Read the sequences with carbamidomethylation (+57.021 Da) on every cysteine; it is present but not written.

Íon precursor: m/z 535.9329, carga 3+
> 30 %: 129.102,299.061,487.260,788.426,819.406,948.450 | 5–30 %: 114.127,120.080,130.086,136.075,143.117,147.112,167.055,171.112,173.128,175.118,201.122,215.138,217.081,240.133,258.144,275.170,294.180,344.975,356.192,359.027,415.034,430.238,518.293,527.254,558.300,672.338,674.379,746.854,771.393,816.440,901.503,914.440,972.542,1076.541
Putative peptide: LSEAEKEFNAGGPTR (confidence 0.99)
Cleavages seen: 10 of 14
Species: Mytilus edulis
What each peak is: 120.080 [imm. F], 173.128 [a2], 175.118 [y1], 201.122 [b2], 356.192 [y3-NH3], 430.238 [y4], 487.260 [y5], 558.300 [y6], 672.338 [y7], 746.854 [y14++], 819.406 [y8], 948.450 [y9], 1076.541 [y10]

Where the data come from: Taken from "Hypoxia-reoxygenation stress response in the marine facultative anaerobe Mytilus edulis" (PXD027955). The sample was prepared from Mytilus edulis. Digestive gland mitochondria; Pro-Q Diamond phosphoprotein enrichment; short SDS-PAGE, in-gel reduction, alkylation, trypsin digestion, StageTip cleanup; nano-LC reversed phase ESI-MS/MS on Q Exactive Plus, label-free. Conditions of this sample: material: digestive gland mitochondria; extract: phosphoprotein enrichment; treatment: normoxic control. Enzyme: trypsin.